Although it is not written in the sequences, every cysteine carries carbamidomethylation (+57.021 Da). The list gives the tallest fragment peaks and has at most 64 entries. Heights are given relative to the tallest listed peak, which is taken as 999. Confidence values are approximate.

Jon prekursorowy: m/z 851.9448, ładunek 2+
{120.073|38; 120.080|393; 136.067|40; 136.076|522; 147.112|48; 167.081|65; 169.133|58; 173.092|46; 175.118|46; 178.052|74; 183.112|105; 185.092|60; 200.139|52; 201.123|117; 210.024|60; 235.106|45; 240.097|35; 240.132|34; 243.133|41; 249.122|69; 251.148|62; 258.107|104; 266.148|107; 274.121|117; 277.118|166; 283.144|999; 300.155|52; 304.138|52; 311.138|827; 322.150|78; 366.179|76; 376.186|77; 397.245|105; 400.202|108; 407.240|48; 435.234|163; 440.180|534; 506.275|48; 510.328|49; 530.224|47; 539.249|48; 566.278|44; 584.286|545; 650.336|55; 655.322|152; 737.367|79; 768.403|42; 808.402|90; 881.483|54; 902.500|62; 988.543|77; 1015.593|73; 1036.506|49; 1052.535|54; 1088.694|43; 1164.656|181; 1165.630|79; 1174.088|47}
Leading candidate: YFEVPSVLLAPSHLM
P(correct): 99%
Alternative assignments: none close
Molecular formula: C81H123N17O21S
Monoisotopic mass: 1701.8800 Da
Mass error: -2.9 ppm
Share of listed intensity explained: 69%
Bond coverage: 8 of 14
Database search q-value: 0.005
Order not fixed by the main ion series: Y1-F2, P5-V7, P11-S12, H13-M15
Marked peaks:
- a2, 283.144
- b2, 311.138
- y5, 584.286
- b3, 440.180
- Y immonium, 136.076
- F immonium, 120.080
- internal FE, 277.118
- internal PSHL, 435.234
- y6, 655.322
- y3, 400.202
- internal PSVL, 397.245
- internal PSH, 322.150
- internal FEV, 376.186
- internal FE-CO, 249.122
- internal PS-H2O, 167.081
- internal HL, 251.148
- internal PS, 185.092
- y8, 881.483
- internal PSH-H2O, 304.138
- internal PSVLL, 510.328
- b4, 539.249
- y5-H2O, 566.278
- y7, 768.403

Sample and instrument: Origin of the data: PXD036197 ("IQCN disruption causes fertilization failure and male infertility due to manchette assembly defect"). Source organism: Mus musculus. Conditions of this sample: strain: C57BL/6J; material: testis; time: 8 weeks of age; extract: calmodulin immunoprecipitation eluate. Proteins were proteolysed with trypsin. Acquisition was done on Q Exactive HF. Fragment peaks have been charge-reduced to 1+ wherever their charge could be determined.